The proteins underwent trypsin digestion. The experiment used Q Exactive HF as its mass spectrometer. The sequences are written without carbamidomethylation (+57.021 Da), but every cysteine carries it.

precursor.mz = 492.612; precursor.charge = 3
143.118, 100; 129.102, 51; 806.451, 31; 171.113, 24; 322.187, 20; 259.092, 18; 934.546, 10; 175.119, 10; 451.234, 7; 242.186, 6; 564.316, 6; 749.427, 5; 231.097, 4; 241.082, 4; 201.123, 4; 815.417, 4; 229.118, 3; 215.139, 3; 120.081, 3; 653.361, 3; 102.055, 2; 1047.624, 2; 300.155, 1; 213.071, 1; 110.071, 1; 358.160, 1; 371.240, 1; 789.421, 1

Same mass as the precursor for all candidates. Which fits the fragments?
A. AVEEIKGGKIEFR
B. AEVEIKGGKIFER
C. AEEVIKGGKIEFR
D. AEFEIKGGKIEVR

Answer: A, AVEEIKGGKIEFR. Per candidate, the matched b and y ions number 11 for A, 8 for B, 8 for C and 1 for D.

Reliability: 99%
Fragment assignments:
- 102.055: immonium E
- 120.081: immonium F
- 143.118: a2
- 171.113: b2
- 175.119: y1
- 201.123: internal-VE-CO
- 229.118: internal-VE
- 231.097: internal-EE-CO
- 241.082: internal-EE-H2O
- 242.186: internal-IK
- 259.092: internal-EE
- 300.155: b3
- 322.187: y2
- 358.160: internal-VEE
- 371.240: internal-KGGK
- 451.234: y3
- 564.316: y4
- 653.361: y11++
- 749.427: y6
- 789.421: y7-NH3
- 806.451: y7
- 934.546: y8
- 1047.624: y9